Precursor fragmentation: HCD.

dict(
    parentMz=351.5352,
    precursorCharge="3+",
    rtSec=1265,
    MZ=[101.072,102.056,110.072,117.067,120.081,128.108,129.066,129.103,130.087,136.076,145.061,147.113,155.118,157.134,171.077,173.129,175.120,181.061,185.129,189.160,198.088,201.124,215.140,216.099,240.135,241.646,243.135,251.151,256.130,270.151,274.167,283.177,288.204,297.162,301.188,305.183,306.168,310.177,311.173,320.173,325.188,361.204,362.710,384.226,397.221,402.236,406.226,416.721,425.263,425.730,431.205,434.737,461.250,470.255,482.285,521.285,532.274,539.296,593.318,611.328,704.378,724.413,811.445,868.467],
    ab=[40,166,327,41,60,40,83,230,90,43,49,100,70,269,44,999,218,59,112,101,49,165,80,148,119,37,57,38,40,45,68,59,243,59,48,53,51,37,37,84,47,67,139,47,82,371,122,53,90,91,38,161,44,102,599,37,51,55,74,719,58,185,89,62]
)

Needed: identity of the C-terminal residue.
The residue is arginine (R).

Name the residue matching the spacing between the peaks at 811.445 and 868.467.
gap=57.022; residue=glycine (G); residue mass=57.021

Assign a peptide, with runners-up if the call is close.
IAGSLEGHLR, 99%

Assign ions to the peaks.
175.12 (y1); 288.20 (y2); 425.26 (y3); 482.29 (y4); 241.65 (y4++); 611.33 (y5); 306.17 (y5++); 724.41 (y6); 362.71 (y6++); 811.45 (y7); 406.23 (y7++); 868.47 (y8); 434.74 (y8++); 470.26 (y9++); 185.13 (b2); 593.32 (y5-H2O); 297.16 (y5-H2O++); 397.22 (y7-H2O++); 425.73 (y8-H2O++); 461.25 (y9-H2O++); 311.17 (b4-H2O); 157.13 (a2); 101.07 (int AG-CO); 117.07 (int GS-CO); 129.07 (int AG); 145.06 (int GS); 173.13 (int SL-CO); 198.09 (int AGS-H2O); 201.12 (int SL); 215.14 (int LE-CO); 216.10 (int AGS); 243.14 (int LE); 251.15 (int HL); 102.06 (immonium E); 110.07 (immonium H)